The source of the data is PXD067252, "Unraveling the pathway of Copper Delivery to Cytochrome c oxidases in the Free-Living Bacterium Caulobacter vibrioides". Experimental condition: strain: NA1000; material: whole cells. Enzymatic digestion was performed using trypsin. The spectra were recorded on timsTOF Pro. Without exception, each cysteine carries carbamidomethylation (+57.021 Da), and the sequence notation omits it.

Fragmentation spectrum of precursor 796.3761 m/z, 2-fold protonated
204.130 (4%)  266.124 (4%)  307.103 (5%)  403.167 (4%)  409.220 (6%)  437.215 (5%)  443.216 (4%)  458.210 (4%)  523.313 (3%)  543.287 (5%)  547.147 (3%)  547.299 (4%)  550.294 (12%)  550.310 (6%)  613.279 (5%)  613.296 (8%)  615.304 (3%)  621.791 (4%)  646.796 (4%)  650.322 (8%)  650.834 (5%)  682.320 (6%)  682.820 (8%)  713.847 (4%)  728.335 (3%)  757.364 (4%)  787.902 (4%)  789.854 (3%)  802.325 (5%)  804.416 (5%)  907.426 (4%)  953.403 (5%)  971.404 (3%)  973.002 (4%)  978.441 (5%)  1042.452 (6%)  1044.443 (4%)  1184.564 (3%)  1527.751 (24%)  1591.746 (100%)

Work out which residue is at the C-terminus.
K, that is, lysine.

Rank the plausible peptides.
LDAHLADQDYM(+15.99)VGK
Match probability: 0.99

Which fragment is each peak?
204.13 y2, 409.22 a4, 437.22 b4, 550.29 b5, 613.30 y5, 646.80 y11++, 682.32 y12++, 682.82 y12++ 13C, 728.34 y6, 953.40 y8-H2O, 971.40 y8, 978.44 y9-CH4SO, 1042.45 y9

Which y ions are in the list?
y2, y5, y6, y8, y9, y11 and y12.